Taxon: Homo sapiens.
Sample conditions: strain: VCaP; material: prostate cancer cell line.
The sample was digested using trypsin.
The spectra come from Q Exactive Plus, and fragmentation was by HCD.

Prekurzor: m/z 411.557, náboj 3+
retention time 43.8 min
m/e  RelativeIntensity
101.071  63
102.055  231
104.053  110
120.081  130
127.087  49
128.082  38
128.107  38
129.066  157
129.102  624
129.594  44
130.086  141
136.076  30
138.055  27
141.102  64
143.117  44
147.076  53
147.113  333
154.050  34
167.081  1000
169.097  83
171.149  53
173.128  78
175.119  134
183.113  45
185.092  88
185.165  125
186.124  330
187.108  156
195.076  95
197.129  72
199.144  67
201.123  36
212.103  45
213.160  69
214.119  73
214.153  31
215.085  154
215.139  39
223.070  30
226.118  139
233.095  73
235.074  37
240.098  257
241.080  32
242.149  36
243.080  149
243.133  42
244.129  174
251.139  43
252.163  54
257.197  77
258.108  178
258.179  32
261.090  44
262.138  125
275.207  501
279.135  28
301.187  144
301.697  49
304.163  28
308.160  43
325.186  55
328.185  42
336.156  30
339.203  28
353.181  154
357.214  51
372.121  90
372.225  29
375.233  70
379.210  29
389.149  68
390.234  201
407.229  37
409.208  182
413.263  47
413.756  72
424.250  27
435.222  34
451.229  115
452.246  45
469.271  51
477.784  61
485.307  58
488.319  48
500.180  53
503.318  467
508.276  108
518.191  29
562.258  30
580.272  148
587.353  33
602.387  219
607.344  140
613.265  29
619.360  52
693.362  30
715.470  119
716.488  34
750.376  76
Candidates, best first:
1) EMEQLVLDKK, probability 0.99
Mods: none | Intensity explained: 41% | Bond coverage: 7 of 9 | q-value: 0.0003 | Protein: Synapse-associated protein 1 (SYAP1, Q96A49) | Location: 293-302 | Measured neutral mass: 1231.649 Da
Ions assigned: 101.071 immonium Q | 102.055 a1 | 104.053 immonium M | 129.102 y1-18 | 129.594 y2-17^2 | 130.086 y1-17 | 147.113 y1 | 187.108 y3-17^2 | 233.095 a2 | 243.080 b2-18 | 252.163 y4^2 | 257.197 y2-18 | 258.179 y2-17 | 261.090 b2 | 275.207 y2 | 301.697 y5^2 | 328.185 int VLD | 357.214 int LDK | 372.121 b3-18 | 372.225 y3-18 | 389.149 int MEQ | 390.234 y3 | 413.263 y7-18^2 | 413.756 y7-17^2 | 477.784 y8-18^2 | 485.307 y4-18 | 500.180 b4-18 | 503.318 y4 | 518.191 b4 | 602.387 y5 | 613.265 b5-18 | 715.470 y6